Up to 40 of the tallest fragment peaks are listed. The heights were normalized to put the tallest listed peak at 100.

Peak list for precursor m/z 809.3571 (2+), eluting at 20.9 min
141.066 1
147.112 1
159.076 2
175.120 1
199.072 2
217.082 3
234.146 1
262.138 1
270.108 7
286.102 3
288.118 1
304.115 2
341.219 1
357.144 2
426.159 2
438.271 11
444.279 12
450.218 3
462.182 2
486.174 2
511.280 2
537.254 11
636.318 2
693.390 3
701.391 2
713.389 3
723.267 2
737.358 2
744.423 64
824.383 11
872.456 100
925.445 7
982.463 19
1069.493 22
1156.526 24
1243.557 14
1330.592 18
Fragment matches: 147.112 [y1 +K], 262.138 [y2 +D], 450.218 [y4 +ST], 537.254 [y5 +S], 636.318 [y6 +V], 737.358 [y7 +T], 925.445 [y9 +TS], 982.463 [y10 +G], 1069.493 [y11 +S], 1156.526 [y12 +S], 1243.557 [y13 +S], 1330.592 [y14 +S], 159.076 [b2 +AS], 288.118 [b3 +E], 462.182 [b5 +SS], 141.066 [b2-H2O], 270.108 [b3-H2O], 357.144 [b4-H2O], 199.072 [SE-H2O internal], 217.082 [SE internal], 286.102 [SES-H2O internal], 304.115 [SES internal]
Putative peptide: ASESSSSGTSTVSSTDK - 99%
Calculated mass: 1616.7013 Da
Precursor mass error: -1.0 ppm
Share of listed intensity explained: 41%
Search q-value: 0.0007
Observed mass: 1616.700 Da

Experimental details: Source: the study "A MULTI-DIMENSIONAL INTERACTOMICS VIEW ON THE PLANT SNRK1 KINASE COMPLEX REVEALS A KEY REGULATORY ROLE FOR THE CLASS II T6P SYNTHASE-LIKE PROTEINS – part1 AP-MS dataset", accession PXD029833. Species sampled: Arabidopsis thaliana. Proteins were digested with trypsin.